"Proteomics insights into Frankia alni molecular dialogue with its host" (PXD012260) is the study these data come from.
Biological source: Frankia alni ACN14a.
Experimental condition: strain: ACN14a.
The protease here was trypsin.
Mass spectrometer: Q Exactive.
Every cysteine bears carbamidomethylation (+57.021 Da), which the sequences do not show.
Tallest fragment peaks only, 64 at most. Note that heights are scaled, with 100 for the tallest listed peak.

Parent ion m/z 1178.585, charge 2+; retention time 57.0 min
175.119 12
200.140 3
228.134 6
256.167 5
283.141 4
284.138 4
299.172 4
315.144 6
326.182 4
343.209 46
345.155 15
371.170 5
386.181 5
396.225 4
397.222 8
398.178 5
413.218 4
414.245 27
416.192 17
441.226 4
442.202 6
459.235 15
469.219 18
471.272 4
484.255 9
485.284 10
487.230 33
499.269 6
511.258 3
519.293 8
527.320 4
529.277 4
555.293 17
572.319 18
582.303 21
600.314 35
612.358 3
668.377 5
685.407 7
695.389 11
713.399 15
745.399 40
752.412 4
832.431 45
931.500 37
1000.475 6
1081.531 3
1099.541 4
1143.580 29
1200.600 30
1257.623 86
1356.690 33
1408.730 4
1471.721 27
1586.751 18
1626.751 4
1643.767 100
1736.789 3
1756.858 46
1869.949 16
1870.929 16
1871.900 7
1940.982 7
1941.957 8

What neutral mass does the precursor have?
M = (m/z − 1.00728) × 2 = 2355.155 Da.

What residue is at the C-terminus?
R, that is, arginine.

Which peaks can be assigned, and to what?
mz,ion
175.119,y(1)
343.209,y(3)
414.245,y(4)
485.284,y(5)
745.399,y(7)
832.431,y(8)
931.500,y(9)
1143.580,y(11)
1200.600,y(12)
1257.623,y(13)
1356.690,y(14)
1471.721,y(15)
1586.751,y(16)
1643.767,y(17)
1756.858,y(18)
1869.949,y(19)
1940.982,y(20)
345.155,b(3)
416.192,b(4)
487.230,b(5)
600.314,b(6)
713.399,b(7)
1000.475,b(10)
1099.541,b(11)
326.182,y(3)-NH3
397.222,y(4)-NH3
1626.751,y(17)-NH3
398.178,b(4)-H2O
469.219,b(5)-H2O
582.303,b(6)-H2O
695.389,b(7)-H2O
752.412,b(8)-H2O
1081.531,b(11)-H2O
459.235,a(5)
572.319,a(6)
685.407,a(7)
256.167,internal AAL
315.144,internal GWA
386.181,internal GWAA

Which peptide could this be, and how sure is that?
TGWAALLGDDVGGPDVSPYAAPAR
Assignment confidence: 99%
Alternatives: none close

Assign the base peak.
That's y(17) at m/z 1643.767, in other words the last 17 residues (GDDVGGPDVSPYAAPAR), charge 1+.

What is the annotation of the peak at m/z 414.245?
The signal at m/z 414.245 corresponds to y(4), namely the last 4 residues (APAR), charge 1+.

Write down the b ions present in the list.
b3, b4, b5, b6, b7, b10 and b11.